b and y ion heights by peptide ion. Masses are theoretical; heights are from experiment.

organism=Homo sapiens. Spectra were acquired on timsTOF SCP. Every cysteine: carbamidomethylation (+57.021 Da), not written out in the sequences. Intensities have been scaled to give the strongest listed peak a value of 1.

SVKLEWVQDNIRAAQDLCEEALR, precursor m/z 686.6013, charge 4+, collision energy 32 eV
359.240(1.00) y(3)
617.325(0.96) y(5)
445.724(0.89) y(7)²⁺
927.479(0.82) b(16)²⁺
421.742(0.76) b(7)²⁺
389.182(0.65) y(6)²⁺
428.287(0.54) b(4)
557.329(0.52) b(5)
488.283(0.50) y(4)
743.409(0.44) b(6)
770.418(0.44) b(13)²⁺
543.285(0.43) b(9)²⁺
887.431(0.42) y(15)²⁺
805.936(0.39) b(14)²⁺
600.306(0.34) b(10)²⁺
951.460(0.34) y(16)²⁺
777.356(0.30) y(6)
829.918(0.28) y(14)²⁺
890.440(0.25) y(7)
1005.467(0.21) y(8)
842.477(0.09) b(7)

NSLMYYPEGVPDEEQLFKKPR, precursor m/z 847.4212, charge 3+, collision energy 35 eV
315.166(1.00) b(3)
884.965(0.76) y(15)²⁺
693.872(0.69) y(11)²⁺
609.270(0.61) b(5)
446.207(0.46) b(4)
788.514(0.45) y(6)
587.833(0.44) y(9)²⁺
966.497(0.37) y(16)²⁺
394.761(0.34) y(6)²⁺
1048.028(0.34) y(17)²⁺
338.219(0.33) y(5)²⁺
400.267(0.31) y(3)
771.917(0.26) y(13)²⁺
772.333(0.26) b(6)
272.172(0.26) y(2)
528.362(0.24) y(4)
645.346(0.24) y(10)²⁺
836.439(0.23) y(14)²⁺
675.430(0.22) y(5)
1113.549(0.22) y(18)²⁺
916.573(0.21) y(7)
1386.738(0.16) y(11)
869.386(0.09) b(7)
1045.615(0.08) y(8)

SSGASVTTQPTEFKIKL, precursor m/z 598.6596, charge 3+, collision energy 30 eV
303.130(1.00) b(4)
975.587(0.73) y(8)
653.374(0.71) y(11)²⁺
810.454(0.67) y(15)²⁺
552.327(0.54) y(9)²⁺
648.444(0.48) y(5)
373.281(0.46) y(3)
702.909(0.42) y(12)²⁺
501.376(0.42) y(4)
746.424(0.39) y(13)²⁺
777.487(0.36) y(6)
878.535(0.35) y(7)
831.938(0.35) b(16)²⁺
260.197(0.34) y(2)
781.943(0.32) y(14)²⁺
390.162(0.31) b(5)
590.278(0.29) b(7)
439.771(0.28) y(7)²⁺
602.850(0.28) y(10)²⁺
1103.646(0.27) y(9)
853.970(0.27) y(16)²⁺
691.326(0.24) b(8)
488.297(0.23) y(8)²⁺
1204.694(0.20) y(10)
232.093(0.19) b(3)
489.230(0.13) b(6)
819.384(0.09) b(9)
1305.741(0.09) y(11)